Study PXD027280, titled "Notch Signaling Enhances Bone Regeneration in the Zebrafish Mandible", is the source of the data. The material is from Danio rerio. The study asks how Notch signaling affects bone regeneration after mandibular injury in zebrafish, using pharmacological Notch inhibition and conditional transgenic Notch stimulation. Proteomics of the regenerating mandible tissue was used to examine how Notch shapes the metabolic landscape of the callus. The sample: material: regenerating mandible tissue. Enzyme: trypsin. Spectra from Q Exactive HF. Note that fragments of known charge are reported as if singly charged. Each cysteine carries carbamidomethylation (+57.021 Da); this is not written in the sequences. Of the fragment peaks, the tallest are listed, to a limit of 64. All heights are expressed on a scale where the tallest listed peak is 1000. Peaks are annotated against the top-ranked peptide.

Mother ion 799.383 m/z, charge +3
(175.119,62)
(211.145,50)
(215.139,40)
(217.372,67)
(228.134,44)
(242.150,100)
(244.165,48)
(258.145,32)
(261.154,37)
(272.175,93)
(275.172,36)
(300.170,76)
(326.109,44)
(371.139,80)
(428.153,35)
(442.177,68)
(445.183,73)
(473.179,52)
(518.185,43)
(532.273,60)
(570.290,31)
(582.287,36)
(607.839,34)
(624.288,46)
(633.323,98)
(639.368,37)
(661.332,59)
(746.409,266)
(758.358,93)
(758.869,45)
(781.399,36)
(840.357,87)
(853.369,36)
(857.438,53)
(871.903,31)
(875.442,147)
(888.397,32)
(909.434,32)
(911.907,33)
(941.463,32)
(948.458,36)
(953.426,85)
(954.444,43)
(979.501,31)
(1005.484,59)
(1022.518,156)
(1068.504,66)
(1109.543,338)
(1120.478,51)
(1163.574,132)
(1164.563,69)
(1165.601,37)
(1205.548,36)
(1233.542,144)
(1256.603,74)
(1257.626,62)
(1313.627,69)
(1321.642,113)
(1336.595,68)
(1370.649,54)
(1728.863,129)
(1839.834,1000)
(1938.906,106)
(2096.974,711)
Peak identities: 175.119 (y1); 272.175 (y2); 639.368 (y5); 570.290 (y9(2+)); 871.903 (y14(2+)); 1839.834 (y15); 1938.906 (y16); 1005.484 (y17(2+)); 2096.974 (y18); 300.170 (b2); 911.907 (y15-17(2+)); 258.145 (int. SAV)
Putative IDs:
1) IWSAVPTEEEDEIEEPNRPR (confidence 0.90)
Elemental formula: C103H158N28O38 | Calculated mass: 2395.1292 Da | Explained intensity: 37% | Cleavages seen: 9 of 19 | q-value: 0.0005 | Protein's organism: Danio rerio